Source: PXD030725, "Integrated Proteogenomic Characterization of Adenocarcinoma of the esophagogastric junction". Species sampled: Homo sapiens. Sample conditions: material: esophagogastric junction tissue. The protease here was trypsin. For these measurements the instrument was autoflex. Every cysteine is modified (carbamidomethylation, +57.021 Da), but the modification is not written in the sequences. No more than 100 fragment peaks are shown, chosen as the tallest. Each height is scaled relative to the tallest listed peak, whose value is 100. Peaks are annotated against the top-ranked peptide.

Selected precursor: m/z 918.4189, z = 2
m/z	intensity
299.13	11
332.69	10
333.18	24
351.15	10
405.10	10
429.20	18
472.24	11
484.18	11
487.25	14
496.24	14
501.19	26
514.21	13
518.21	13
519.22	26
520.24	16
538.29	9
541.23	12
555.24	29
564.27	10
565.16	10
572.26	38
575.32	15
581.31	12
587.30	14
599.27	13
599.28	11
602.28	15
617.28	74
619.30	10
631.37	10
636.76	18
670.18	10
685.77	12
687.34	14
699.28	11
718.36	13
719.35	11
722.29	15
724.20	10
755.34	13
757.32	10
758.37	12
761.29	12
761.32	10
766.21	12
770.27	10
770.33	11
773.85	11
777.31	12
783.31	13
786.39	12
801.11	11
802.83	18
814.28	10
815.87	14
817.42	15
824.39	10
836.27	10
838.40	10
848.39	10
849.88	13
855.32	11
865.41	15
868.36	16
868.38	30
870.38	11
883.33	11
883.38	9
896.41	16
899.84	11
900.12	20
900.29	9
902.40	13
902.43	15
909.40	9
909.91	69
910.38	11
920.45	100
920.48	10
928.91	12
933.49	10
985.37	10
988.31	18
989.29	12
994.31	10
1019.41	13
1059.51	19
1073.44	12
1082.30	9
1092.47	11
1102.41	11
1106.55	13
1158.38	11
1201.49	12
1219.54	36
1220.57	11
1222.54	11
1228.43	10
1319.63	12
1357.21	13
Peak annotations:
ion	m/z
y3 +ASR	333.18
y5 +EI	575.32
y7 +NQ	817.42
y9 +NQ	1059.51
y10 +C	1219.54
y13++ +NNV	773.85
y14++ +T	824.39
b5	518.21
b6 +V	617.28
b7 +C	777.31
b9 +NQ	1019.41
y14-NH3++	815.87
b5-NH3	501.19
b6-H2O	599.28
precursor-H2O++	909.40
precursor-NH3++	909.91
internal TNNV	429.20
Best hit: STTNNVCNQNQEIASR
Match confidence: 85%
Molecular formula: C70H118N26O30S; Calculated monoisotopic mass: 1834.8228 Da; Precursor mass error: +0.3 ppm; Taxon: Homo sapiens; Termini: one end was not made by the enzyme; Residues whose order the peaks leave open: S1-T2, N8-Q9, N10-Q11, E12-I13, A14-R16